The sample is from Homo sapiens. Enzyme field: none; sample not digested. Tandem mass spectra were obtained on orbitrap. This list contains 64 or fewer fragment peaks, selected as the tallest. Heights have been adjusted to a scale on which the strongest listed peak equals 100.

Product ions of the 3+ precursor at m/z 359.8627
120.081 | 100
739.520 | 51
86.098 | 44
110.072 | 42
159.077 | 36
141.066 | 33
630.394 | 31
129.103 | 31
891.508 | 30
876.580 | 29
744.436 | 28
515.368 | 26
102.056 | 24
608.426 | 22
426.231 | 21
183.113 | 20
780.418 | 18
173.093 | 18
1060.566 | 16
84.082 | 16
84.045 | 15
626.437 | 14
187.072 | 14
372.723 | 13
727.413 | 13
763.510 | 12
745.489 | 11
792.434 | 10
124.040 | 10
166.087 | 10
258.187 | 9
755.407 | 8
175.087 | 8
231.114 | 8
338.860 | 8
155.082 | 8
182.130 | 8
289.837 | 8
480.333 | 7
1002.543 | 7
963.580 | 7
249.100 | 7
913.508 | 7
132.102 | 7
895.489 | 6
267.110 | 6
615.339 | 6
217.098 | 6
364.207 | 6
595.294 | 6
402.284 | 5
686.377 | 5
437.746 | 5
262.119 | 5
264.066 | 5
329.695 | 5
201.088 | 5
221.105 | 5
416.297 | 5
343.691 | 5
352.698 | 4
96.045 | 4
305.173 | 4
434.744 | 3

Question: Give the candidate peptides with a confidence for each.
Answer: GEFNDLRKV
Conf.: 0.99

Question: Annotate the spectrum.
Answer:
imm(E-H2O): 84.045
imm(K-NH3): 84.082
imm(L/I): 86.098
imm(E): 102.056
imm(F): 120.081
a2: 159.077
b2: 187.072
y4++: 258.187
y6-NH3++: 364.207
y6++: 372.723
y3: 402.284
y7-NH3++: 437.746
y4: 515.368
y5: 630.394
y6-NH3: 727.413
y6: 744.436
y7: 891.508
y8-H2O: 1002.543